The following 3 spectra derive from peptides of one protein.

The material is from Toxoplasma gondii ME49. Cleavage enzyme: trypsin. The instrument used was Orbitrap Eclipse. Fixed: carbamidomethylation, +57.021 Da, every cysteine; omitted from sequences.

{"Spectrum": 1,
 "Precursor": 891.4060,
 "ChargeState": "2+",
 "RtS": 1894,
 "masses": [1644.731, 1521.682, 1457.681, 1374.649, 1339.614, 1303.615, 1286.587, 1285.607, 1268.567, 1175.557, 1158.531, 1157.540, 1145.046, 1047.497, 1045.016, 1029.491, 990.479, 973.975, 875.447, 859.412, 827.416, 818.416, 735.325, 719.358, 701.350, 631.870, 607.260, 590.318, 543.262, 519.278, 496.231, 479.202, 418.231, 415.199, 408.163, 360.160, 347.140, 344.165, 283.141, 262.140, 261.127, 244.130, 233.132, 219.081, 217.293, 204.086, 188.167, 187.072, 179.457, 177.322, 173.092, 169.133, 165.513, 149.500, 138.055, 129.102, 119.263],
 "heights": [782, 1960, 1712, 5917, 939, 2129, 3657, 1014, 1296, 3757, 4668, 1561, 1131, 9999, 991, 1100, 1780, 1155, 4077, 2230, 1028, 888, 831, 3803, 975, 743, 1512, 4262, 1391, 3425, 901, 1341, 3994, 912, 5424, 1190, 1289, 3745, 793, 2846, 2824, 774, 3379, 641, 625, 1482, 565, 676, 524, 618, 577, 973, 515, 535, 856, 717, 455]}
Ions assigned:
ion	m/z
y(2)+ +DK	262.140
y(4)+ +GV	418.231
y(5)+ +T	519.278
y(6)+ +A	590.318
y(7)+ +E	719.358
y(8)+ +V	818.416
y(9)+ +G	875.447
y(10)+ +D	990.479
y(11)+ +G	1047.497
y(12)+ +Q	1175.557
y(13)+ +Q	1303.615
y(14)+ +A	1374.649
y(15)+ +M(ox)	1521.682
b(2)+ +M(ox)L	261.127
b(3)+ +M(ox)	408.163
b(4)+ +A	479.202
b(5)+ +Q	607.260
b(6)+ +Q	735.325
y(1)-H2O+	129.102
y(2)-H2O+	244.130
y(7)-H2O+	701.350
y(11)-H2O+	1029.491
y(12)-H2O+	1157.540
y(12)-NH3+	1158.531
y(13)-H2O+	1285.607
y(13)-NH3+	1286.587
y(15)-CH4SO+	1457.681
b(3)-CH4SO+	344.165
b(4)-CH4SO+	415.199
b(5)-CH4SO+	543.262
a(2)+	233.132
p-CH4SO++	859.412
int AT	173.092
int M(ox)A	219.081
int M(ox)AQ	347.140
Rank 1: M(ox)LM(ox)AQQGDGVEATGVDK - 0.99

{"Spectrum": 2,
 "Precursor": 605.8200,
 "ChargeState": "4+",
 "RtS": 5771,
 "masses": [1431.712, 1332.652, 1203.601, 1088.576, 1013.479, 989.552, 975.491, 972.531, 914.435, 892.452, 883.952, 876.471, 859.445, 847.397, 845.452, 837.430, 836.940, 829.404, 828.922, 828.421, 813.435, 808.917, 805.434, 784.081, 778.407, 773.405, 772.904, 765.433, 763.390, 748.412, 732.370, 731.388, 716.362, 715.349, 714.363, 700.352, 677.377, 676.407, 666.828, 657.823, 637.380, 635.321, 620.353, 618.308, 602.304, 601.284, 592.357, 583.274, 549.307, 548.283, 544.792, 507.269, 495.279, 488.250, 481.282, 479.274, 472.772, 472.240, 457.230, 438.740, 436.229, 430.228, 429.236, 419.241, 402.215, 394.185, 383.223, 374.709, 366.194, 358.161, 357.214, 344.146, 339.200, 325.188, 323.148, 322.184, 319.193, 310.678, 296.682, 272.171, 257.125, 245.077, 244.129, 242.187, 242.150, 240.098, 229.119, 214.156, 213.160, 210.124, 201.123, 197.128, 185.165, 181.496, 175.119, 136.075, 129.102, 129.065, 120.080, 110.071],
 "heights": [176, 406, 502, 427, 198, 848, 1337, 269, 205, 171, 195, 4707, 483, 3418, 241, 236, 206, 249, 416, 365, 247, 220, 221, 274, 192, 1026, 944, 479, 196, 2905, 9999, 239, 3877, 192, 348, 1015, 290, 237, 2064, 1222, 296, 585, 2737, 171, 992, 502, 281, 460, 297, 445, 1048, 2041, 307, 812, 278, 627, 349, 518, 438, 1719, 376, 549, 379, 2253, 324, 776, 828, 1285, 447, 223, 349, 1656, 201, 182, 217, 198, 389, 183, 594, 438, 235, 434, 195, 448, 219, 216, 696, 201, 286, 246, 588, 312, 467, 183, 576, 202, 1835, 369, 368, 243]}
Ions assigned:
ion	m/z
y(1)+ +R	175.119
y(2)+ +F	322.184
y(3)+ +P	419.241
y(3)++	210.124
y(4)+ +E	548.283
y(5)+ +S	635.321
y(6)+ +P	732.370
y(7)+ +D	847.397
y(8)+ +K	975.491
y(8)++	488.250
y(9)+ +L	1088.576
y(9)++	544.792
y(10)+ +D	1203.601
y(10)++	602.304
y(11)+ +E	1332.652
y(11)++	666.828
y(12)+ +V	1431.712
y(12)++	716.362
y(13)++ +I	772.904
y(14)++ +Q	836.940
b(2)+ +AG	129.065
b(4)+ +GA	257.125
b(5)+ +H	394.185
b(6)+ +I	507.269
b(7)+ +I	620.353
b(7)++	310.678
b(8)+ +Q	748.412
b(8)++	374.709
b(9)+ +Q	876.471
b(9)++	438.740
b(10)+ +I	989.552
b(10)++	495.279
y(3)-NH3+	402.215
y(6)-H2O+	714.363
y(6)-NH3+	715.349
y(11)-H2O++	657.823
y(14)-NH3++	828.421
y(15)-NH3++	892.452
b(8)-NH3+	731.388
b(8)-NH3++	366.194
b(9)-NH3+	859.445
b(9)-NH3++	430.228
b(10)-NH3+	972.531
a(6)+	479.274
a(7)+	592.357
int IV-CO	185.165
int VE-CO	201.123
int IV	213.160
int IQ-CO	214.156
int VE	229.119
int IQ	242.150
int LK	242.187
int KD	244.129
int ED	245.077
int GGAH	323.148
int VED	344.146
int DLK	357.214
int EDL	358.161
int IVED	457.230
int DLKD	472.240
immonium H	110.071
immonium F	120.080
y(13)++ isotope	773.405
y(14)-NH3++ isotope	828.922
Rank 1: AGGAHIIQQIVEDLKDPSEPFR - 0.99

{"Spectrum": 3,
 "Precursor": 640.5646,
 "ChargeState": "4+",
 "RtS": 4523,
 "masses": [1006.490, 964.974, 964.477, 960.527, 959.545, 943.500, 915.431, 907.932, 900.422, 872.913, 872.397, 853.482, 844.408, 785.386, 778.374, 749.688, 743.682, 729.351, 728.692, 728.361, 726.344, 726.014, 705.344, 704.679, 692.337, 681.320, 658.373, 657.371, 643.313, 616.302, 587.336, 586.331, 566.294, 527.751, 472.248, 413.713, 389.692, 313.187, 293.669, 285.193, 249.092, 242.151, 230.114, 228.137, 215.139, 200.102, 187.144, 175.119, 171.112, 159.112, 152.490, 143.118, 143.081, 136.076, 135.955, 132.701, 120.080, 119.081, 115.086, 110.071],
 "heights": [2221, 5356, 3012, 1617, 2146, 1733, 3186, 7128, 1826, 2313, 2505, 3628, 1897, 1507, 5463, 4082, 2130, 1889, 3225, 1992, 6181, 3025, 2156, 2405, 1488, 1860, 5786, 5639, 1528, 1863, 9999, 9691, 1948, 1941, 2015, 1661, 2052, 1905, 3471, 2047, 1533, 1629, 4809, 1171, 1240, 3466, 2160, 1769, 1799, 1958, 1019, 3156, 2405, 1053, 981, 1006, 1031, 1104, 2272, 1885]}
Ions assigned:
ion	m/z
y(1)+ +R	175.119
y(4)+ +EYV	566.294
y(5)+ +D	681.320
y(6)+ +P	778.374
y(6)++	389.692
y(7)+ +H	915.431
y(14)++	872.397
y(15)++ +A	907.932
y(16)++ +I	964.477
y(16)+++	643.313
y(17)+++ +M(ox)	692.337
y(18)+++ +T	726.014
y(19)+++ +A	749.688
b(2)+ +AA	143.081
b(3)+ +G	200.102
b(4)+ +L	313.187
b(10)-CH4SO+	853.482
a(2)+	115.086
a(4)+	285.193
int AGL	242.151
immonium H	110.071
immonium Y	136.076
y(18)+++ isotope	726.344
y(16)++ isotope	964.974
Rank 1: AAGLATM(ox)IATMRPDIDHPDEYVR - 0.99

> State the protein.
U2 small nuclear ribonucleoprotein family protein, putative (TGME49_205010, S8F8W2).

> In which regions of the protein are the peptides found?
MLMAQQGDGVEATGVDK (83-99), AAGLATMIATMRPDIDHPDEYVR (684-706), AGGAHIIQQIVEDLKDPSEPFR (925-946).

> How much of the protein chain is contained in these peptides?
62 of 1386 residues covered (4%).